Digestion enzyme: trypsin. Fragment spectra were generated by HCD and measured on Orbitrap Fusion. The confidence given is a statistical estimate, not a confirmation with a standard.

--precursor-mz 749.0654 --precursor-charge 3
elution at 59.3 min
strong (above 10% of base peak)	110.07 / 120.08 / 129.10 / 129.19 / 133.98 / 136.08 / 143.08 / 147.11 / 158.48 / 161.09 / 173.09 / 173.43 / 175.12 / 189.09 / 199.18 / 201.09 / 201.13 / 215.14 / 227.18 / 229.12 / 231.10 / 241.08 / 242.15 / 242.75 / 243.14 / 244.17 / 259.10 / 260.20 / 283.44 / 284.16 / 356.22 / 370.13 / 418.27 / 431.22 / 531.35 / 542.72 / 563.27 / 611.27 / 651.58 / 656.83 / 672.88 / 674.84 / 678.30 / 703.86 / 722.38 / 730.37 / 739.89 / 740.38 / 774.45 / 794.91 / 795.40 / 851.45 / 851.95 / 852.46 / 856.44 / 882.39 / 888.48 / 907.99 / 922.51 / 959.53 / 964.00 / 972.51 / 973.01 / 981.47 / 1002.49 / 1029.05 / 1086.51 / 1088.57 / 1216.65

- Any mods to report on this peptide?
  No, none.

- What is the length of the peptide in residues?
  20 residues in total.

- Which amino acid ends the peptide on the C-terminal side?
  K, that is, lysine.

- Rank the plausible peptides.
  TSIELLEDKQEANDQLGTLK
Est. probability: 0.99
Competing matches: n/a

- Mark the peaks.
  129.10 (y1-H2O), 147.11 (y1), 161.09 (a2), 189.09 (b2), 201.13 (y4-NH3++), 260.20 (y2), 284.16 (b3-H2O), 356.22 (internal IEL), 418.27 (y4), 431.22 (b4), 531.35 (y5), 672.88 (y12++), 730.37 (y13++), 774.45 (y7), 794.91 (y14++), 851.45 (y15++), 888.48 (y8), 907.99 (y16++), 959.53 (y9), 964.00 (y17-NH3++), 972.51 (y17++), 973.01 (y17++ 13C), 1029.05 (y18++), 1088.57 (y10)

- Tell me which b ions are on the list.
  b2 and b4.